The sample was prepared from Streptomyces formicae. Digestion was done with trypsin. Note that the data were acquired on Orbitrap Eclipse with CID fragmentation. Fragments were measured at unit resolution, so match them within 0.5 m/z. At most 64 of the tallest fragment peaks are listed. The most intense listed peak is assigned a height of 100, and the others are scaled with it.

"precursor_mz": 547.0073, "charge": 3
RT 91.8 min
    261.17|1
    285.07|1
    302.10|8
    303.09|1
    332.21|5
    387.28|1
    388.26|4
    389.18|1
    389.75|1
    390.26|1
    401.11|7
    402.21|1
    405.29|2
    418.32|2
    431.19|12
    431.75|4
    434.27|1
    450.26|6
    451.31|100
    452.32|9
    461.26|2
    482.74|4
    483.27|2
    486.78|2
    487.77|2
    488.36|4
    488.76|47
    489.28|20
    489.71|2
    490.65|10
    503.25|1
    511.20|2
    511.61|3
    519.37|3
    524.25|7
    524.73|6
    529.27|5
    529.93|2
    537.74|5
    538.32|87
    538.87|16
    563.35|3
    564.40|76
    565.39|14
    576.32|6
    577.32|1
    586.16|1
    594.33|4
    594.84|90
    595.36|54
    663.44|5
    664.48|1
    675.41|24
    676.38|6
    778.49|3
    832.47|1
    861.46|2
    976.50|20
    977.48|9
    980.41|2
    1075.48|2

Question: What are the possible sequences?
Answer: (+304.21)-TAVVWDVLK(+304.21)
Probability correct: 99%

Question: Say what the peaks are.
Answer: y1 451.31; y2 564.40; y3 663.44; y3²⁺ 332.21; y4 778.49; y5²⁺ 482.74; b3 576.32; b4 675.41; b5 861.46; b5²⁺ 431.19; b6 976.50; b6²⁺ 488.76; b7²⁺ 538.32; b8²⁺ 594.84; b7-H2O²⁺ 529.27; y1+i 452.32; y2+i 565.39; b3+i 577.32; y3+i 664.48; b4+i 676.38; b6+i 977.48

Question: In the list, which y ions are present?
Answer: y1, y2, y3, y4 and y5.

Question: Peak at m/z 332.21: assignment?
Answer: Peak m/z 332.21 -> y3²⁺: the last 3 residues (VLK), charge 2+.

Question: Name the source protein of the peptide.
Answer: S-adenosylmethionine-dependent methyltransferase (KY5_2078c, A0A291Q6G1), residues 32 to 40.